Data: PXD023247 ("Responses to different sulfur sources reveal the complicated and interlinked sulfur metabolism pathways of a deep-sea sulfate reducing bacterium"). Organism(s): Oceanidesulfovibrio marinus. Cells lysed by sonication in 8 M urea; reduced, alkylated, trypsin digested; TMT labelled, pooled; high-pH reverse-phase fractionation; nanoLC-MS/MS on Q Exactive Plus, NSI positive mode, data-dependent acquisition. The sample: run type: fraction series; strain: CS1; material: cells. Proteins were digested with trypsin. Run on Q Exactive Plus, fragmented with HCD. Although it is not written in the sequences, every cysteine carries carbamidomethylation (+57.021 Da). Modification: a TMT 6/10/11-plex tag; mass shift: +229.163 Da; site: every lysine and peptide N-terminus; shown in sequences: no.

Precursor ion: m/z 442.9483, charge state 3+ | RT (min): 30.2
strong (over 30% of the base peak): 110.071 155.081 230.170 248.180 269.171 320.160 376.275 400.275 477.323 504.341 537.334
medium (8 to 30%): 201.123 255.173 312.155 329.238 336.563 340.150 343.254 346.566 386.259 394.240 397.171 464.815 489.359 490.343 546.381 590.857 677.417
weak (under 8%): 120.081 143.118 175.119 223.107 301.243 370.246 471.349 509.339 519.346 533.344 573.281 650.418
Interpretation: VAHLKPGF
How sure: 0.99
PTMs: only the fixed ones; Calculated monoisotopic mass: 1325.8225 Da; Precursor error: +0.4 ppm; Matched intensity: 48%; Cleavages seen: 6 of 7; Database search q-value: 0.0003; Species: Oceanidesulfovibrio marinus; Neutral mass: 1325.823 Da
Peak annotations: {"110.071": "Imm-H", "120.081": "Imm-F", "223.107": "y2", "230.170": "cleaved tag", "269.171": "b3^2+", "301.243": "a1", "320.160": "y3", "329.238": "b1", "400.275": "b2", "504.341": "b5^2+", "509.339": "a3", "537.334": "b3", "650.418": "b4", "677.417": "y4"}